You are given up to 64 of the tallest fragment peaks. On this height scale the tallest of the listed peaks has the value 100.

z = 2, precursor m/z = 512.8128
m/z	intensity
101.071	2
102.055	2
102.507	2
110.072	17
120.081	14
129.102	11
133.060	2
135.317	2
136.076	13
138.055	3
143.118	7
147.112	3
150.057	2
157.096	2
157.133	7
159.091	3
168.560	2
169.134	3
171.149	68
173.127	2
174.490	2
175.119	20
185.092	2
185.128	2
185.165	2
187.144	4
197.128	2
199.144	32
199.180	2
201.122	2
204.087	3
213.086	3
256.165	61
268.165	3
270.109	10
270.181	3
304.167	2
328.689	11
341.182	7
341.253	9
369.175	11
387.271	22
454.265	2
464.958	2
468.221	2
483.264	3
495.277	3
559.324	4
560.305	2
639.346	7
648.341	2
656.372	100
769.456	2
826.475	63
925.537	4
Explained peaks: y_1 +R (175.119), y_3 +VI (387.271), y_5 +GD (559.324), y_6 +P (656.372), y_6^2 (328.689), y_7 +L (769.456), y_8 +G (826.475), y_9 +V (925.537), b_2 +VV (199.144), b_3 +G (256.165), y_6-NH3 (639.346), a_2 (171.149), internal VG-CO (129.102), internal VG (157.096), internal GLP (268.165), internal PGD (270.109), internal VGL (270.181), internal PGDV (369.175)
Sequence: VVGLPGDVIR, probability 99%
Modifications: none
Theoretical neutral mass: 1023.6077 Da
Error: +3.3 ppm
Bonds covered: 7 of 9
Measured neutral mass: 1023.611 Da
Stretches of unproven order: G6-D7, V8-I9

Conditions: Proteolytic enzyme: trypsin. Tandem mass spectra were obtained on Q Exactive.